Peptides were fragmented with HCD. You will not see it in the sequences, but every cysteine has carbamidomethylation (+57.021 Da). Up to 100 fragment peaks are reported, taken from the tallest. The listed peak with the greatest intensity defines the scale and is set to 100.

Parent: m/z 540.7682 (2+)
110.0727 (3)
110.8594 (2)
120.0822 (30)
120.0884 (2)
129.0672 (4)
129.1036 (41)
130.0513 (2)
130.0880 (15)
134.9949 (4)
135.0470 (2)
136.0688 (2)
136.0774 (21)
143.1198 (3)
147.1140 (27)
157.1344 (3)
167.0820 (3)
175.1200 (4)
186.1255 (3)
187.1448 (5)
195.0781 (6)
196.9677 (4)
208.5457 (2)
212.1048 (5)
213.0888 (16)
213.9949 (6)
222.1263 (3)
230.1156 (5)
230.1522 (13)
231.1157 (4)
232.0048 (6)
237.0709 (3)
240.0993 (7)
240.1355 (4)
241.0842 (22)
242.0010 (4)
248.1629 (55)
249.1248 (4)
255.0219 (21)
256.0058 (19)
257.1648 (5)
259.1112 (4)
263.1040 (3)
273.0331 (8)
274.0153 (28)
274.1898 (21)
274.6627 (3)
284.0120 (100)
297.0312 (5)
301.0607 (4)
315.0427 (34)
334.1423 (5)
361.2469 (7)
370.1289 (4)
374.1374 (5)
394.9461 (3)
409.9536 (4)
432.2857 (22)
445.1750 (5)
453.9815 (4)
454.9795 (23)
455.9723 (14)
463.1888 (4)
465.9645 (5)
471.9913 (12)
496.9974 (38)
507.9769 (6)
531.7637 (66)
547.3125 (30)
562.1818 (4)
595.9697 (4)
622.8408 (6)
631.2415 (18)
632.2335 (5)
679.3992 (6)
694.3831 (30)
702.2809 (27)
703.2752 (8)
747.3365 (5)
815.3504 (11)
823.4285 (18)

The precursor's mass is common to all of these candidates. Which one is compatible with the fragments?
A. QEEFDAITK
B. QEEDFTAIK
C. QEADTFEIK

QEEFDAITK, listed as A. Matched b and y ions stand at 7 for A, 4 for B and 2 for C.

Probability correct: 99%
Fragment ions:
120.0822  imm(F)
129.1036  y1-H2O
130.0880  y1-NH3
147.1140  y1
230.1156  a2
230.1522  y2-H2O
240.0993  b2-H2O
241.0842  b2-NH3
248.1629  y2
263.1040  FD internal
334.1423  FDA internal
361.2469  y3
370.1289  b3-NH3
432.2857  y4
463.1888  EFDA internal
531.7637  prec-H2O(2+)
547.3125  y5
631.2415  b5-H2O
694.3831  y6
702.2809  b6-H2O
823.4285  y7